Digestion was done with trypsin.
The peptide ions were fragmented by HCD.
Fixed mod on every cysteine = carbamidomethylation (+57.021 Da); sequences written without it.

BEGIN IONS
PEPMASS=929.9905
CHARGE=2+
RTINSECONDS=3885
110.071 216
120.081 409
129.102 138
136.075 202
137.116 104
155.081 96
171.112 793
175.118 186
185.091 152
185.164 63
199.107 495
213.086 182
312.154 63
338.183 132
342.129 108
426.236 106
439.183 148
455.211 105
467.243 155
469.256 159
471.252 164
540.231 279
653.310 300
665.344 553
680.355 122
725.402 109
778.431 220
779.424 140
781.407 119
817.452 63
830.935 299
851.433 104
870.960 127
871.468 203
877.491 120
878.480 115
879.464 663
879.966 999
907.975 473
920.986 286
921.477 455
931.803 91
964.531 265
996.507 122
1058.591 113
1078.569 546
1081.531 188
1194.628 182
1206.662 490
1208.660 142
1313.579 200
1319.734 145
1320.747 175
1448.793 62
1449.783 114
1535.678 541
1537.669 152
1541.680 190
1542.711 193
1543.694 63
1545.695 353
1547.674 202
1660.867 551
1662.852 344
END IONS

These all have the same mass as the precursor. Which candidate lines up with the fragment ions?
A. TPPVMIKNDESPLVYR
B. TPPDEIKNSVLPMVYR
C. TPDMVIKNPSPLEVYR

B, i.e. TPPDEIKNSVLPMVYR. The number of matched b and y ions is 7 for A, 19 for B and 7 for C.

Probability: 99%
Ions assigned: 175.118 (y(1)), 338.183 (y(2)), 665.344 (y(5)), 778.431 (y(6)), 877.491 (y(7)), 964.531 (y(8)), 1078.569 (y(9)), 1206.662 (y(10)), 1319.734 (y(11)), 1448.793 (y(12)), 1660.867 (y(14)), 830.935 (y(14)++), 879.464 (y(15)++), 199.107 (b(2)), 540.231 (b(5)), 653.310 (b(6)), 781.407 (b(7)), 1081.531 (b(10)), 1194.628 (b(11)), 870.960 (y(15)-NH3++), 171.112 (a(2)), 920.986 (prec-H2O++), 921.477 (prec-NH3++), 185.091 (internal PD-CO), 213.086 (internal PD), 342.129 (internal PDE), 439.183 (internal PPDE), 455.211 (internal PDEI), 680.355 (internal PPDEIK), 136.075 (imm(Y)), 871.468 (y(15)-NH3++ isotope), 879.966 (y(15)++ isotope), 1320.747 (y(11) isotope)